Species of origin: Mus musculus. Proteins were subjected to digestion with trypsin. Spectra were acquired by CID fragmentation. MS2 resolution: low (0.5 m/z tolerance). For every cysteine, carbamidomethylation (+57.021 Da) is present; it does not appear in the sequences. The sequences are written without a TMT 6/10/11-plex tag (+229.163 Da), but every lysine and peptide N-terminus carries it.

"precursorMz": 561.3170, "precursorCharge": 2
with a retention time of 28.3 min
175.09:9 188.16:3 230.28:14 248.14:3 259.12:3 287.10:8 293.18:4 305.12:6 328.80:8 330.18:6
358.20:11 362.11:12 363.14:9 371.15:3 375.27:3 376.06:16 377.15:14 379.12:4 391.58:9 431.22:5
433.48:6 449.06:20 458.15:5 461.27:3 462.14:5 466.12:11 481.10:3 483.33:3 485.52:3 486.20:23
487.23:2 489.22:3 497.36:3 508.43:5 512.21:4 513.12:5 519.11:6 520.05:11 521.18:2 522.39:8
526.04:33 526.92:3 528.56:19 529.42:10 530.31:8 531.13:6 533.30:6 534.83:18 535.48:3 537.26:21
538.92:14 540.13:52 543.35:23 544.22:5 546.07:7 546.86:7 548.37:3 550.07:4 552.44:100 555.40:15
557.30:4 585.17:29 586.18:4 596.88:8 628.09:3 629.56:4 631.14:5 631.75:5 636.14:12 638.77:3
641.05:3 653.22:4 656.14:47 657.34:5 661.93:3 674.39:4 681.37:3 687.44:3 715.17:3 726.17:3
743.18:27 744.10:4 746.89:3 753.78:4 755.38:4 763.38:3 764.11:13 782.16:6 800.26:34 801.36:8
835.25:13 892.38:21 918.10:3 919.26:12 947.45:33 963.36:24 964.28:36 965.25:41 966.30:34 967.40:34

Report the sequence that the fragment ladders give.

Precursor m/z = 561.3170, charge = 2+, neutral mass = 1120.619 Da.

The y ions, taken from the C-terminus, build up from water plus a proton (19.018):
y1 175.09: +156.07 = R
y3 379.12: +204.03 = a gap that may be F + G, or G + M(+15.99) (this step gives no order)
y4 466.12: +87.00 = S
y5 537.26: +71.14 = A
y6 636.14: +98.88 = V
y7 764.11: +127.97 = Q
y8 835.25: +71.14 = A
Last y ion to whole peptide (MH+): 286.38 = G with the terminal +229.16

The b series is read from the N-terminus and starts from a proton (1.007):
b1 287.10: +286.09 = G with the terminal +229.16
b2 358.20: +71.10 = A
b3 486.20: +128.00 = Q
b4 585.17: +98.97 = V
b5 656.14: +70.97 = A
b6 743.18: +87.04 = S
b7 800.26: +57.08 = G
b8 947.45: +147.19 = F
From the last b ion to the whole peptide (MH+ - H2O): 156.17 = R

Matched to GAQVASGFR, 1120.619 Da calc.

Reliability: 0.99
Fragment annotation: 175.09 y1, 379.12 y3, 466.12 y4, 537.26 y5, 636.14 y6, 764.11 y7, 835.25 y8, 287.10 b1, 358.20 b2, 486.20 b3, 585.17 b4, 656.14 b5, 743.18 b6, 800.26 b7, 947.45 b8, 362.11 y3-NH3, 449.06 y4-NH3, 519.11 y5-H2O, 520.05 y5-NH3, 726.17 b6-NH3, 259.12 a1, 330.18 a2, 458.15 a3, 552.44 precursor-H2O²⁺, 487.23 b3 isotope, 521.18 y5-NH3 isotope, 586.18 b4 isotope, 744.10 b6 isotope, 801.36 b7 isotope